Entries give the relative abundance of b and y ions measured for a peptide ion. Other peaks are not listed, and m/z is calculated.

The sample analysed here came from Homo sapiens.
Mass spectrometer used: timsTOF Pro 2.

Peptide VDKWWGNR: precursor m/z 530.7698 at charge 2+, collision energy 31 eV
<peak mz="343.198" i="47"/> "b3"
<peak mz="346.183" i="18"/> "y3"
<peak mz="529.277" i="29"/> "b4"
<peak mz="532.263" i="57"/> "y4"
<peak mz="718.342" i="100"/> "y5"
<peak mz="846.437" i="32"/> "y6"
<peak mz="886.421" i="23"/> "b7"
<peak mz="961.464" i="36"/> "y7"

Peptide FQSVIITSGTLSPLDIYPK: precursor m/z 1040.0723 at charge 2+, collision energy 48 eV
<peak mz="407.229" i="73"/> "y3"
<peak mz="462.235" i="27"/> "b4"
<peak mz="575.319" i="98"/> "b5"
<peak mz="789.451" i="22"/> "b7"
<peak mz="845.477" i="56"/> "y7"
<peak mz="876.483" i="32"/> "b8"
<peak mz="932.509" i="82"/> "y8"
<peak mz="933.504" i="73"/> "b9"
<peak mz="1146.641" i="57"/> "y10"
<peak mz="1290.694" i="100"/> "y12"

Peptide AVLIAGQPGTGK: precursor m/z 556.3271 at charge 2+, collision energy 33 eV
<peak mz="284.197" i="55"/> "b3"
<peak mz="305.182" i="38"/> "y3"
<peak mz="362.203" i="29"/> "y4"
<peak mz="397.281" i="23"/> "b4"
<peak mz="459.256" i="43"/> "y5"
<peak mz="587.315" i="27"/> "y6"
<peak mz="644.336" i="25"/> "y7"
<peak mz="715.373" i="83"/> "y8"
<peak mz="828.457" i="100"/> "y9"
<peak mz="941.541" i="44"/> "y10"
<peak mz="1040.610" i="4"/> "y11"

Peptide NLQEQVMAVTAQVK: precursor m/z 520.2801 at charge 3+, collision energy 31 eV
<peak mz="445.277" i="73"/> "y4"
<peak mz="485.235" i="100"/> "b4"
<peak mz="546.325" i="59"/> "y5"
<peak mz="645.393" i="69"/> "y6"
<peak mz="712.362" i="62"/> "b6"